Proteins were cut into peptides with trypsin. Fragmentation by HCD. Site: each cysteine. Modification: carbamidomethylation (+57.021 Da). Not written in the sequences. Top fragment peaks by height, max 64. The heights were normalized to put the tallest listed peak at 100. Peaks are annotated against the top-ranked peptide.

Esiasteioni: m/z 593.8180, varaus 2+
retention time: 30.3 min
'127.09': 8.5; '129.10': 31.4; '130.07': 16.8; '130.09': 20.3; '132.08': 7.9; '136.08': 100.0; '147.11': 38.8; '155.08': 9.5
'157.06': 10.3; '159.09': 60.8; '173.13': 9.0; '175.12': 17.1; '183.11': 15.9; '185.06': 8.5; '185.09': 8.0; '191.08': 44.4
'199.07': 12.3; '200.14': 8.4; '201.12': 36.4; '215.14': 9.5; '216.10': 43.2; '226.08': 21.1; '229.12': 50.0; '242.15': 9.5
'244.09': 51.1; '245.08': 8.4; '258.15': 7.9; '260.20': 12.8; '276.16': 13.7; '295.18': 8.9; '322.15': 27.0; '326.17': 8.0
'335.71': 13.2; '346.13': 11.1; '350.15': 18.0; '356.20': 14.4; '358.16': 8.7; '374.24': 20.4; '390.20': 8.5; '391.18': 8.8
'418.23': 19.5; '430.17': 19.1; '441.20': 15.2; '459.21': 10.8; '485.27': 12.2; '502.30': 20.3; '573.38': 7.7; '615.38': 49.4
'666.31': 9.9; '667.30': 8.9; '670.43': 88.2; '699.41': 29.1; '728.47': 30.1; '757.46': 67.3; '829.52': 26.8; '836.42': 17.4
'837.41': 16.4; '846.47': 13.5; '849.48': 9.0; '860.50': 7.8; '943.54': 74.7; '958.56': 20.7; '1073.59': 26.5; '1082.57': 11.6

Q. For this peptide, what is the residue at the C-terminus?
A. That is arginine (R).

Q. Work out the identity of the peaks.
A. 175.12 -> y1, 573.38 -> y5, 670.43 -> y6, 335.71 -> y6++, 757.46 -> y7, 943.54 -> y8, 244.09 -> b2, 430.17 -> b3, 226.08 -> b2-H2O, 216.10 -> a2, 159.09 -> immonium W

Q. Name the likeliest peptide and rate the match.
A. NEWSPALTIR
Estimated probability: 99%
Probably co-isolated: LDETILQNIK (2+), giving 147.11 -> y1, 229.12 -> b2, 260.20 -> y2, 358.16 -> b3, 374.24 -> y3, 459.21 -> b4, 615.38 -> y5, 728.47 -> y6, 829.52 -> y7, 958.56 -> y8, 1073.59 -> y9